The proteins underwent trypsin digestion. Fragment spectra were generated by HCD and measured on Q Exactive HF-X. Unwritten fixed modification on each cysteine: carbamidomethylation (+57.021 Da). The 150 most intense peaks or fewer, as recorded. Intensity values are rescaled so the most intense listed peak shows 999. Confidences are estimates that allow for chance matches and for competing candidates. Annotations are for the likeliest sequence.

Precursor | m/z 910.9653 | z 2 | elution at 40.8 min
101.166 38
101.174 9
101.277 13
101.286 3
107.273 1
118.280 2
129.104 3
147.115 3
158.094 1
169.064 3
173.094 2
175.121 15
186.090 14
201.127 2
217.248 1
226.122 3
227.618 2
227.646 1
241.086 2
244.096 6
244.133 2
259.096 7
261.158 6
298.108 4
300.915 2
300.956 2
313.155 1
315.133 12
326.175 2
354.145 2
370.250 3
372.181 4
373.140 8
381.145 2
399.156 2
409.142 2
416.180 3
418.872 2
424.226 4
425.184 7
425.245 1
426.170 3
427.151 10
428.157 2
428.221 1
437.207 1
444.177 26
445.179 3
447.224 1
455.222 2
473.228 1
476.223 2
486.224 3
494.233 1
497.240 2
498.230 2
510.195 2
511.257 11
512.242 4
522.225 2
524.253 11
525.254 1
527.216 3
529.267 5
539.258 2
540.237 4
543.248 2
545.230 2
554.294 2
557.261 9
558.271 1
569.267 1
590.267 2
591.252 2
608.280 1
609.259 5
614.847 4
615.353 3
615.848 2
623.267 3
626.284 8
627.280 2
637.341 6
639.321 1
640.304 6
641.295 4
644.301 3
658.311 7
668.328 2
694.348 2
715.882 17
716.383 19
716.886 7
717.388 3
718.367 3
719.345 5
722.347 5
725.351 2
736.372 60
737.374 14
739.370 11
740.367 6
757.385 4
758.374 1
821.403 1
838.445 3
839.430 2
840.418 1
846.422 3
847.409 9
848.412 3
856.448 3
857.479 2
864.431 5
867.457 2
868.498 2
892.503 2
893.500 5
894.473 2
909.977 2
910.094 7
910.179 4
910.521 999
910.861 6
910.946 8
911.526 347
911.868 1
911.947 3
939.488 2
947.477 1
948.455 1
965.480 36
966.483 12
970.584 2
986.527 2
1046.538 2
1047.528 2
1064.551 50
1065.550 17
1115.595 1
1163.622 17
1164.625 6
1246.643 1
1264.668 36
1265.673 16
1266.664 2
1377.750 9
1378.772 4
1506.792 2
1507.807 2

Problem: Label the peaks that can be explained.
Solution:
147.115  y1 +K
261.158  y2 +N
424.226  y3 +Y
511.257  y4 +S
639.321  y5 +Q
736.372  y6 +P
864.431  y7 +Q
965.480  y8 +T
1064.551  y9 +V
1163.622  y10 +V
1264.668  y11 +T
1377.750  y12 +I
1506.792  y13 +E
186.090  b2 +AN
315.133  b3 +E
444.177  b4 +E
557.261  b5 +I
658.311  b6 +T
757.385  b7 +V
856.448  b8 +V
129.104  y1-H2O
244.133  y2-NH3
494.233  y4-NH3
718.367  y6-H2O
719.345  y6-NH3
846.422  y7-H2O
847.409  y7-NH3
947.477  y8-H2O
948.455  y8-NH3
1046.538  y9-H2O
1047.528  y9-NH3
1246.643  y11-H2O
169.064  b2-NH3
298.108  b3-NH3
426.170  b4-H2O
427.151  b4-NH3
539.258  b5-H2O
540.237  b5-NH3
640.304  b6-H2O
739.370  b7-H2O
838.445  b8-H2O
839.430  b8-NH3
939.488  b9-H2O
158.094  a2
416.180  a4
529.267  a5
201.127  TV internal
226.122  QP internal
241.086  EE-H2O internal
244.096  NE internal
259.096  EE internal
313.155  PQS internal
372.181  EEI internal
373.140  NEE internal
473.228  EEIT internal
476.223  PQSY internal
486.224  NEEI internal
590.267  PQSYN internal
428.157  b4-NH3 M+1
445.179  b4 M+1
737.374  y6 M+1
848.412  y7-NH3 M+1
966.483  y8 M+1
1065.550  y9 M+1
1164.625  y10 M+1
1265.673  y11 M+1
1507.807  y13 M+1

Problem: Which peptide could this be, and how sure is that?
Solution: ANEEITVVTQPQSYNK (firm)

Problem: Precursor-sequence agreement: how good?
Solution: Theory gives m/z 910.9549; the error is then +11.4 ppm.

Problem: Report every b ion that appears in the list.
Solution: b2, b3, b4, b5, b6, b7 and b8.

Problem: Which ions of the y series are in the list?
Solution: y1, y2, y3, y4, y5, y6, y7, y8, y9, y10, y11, y12 and y13.

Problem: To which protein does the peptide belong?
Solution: Thioesterase (RAK27_02505, A0AAW9JLU3, Carnobacterium maltaromaticum), residues 72 to 87.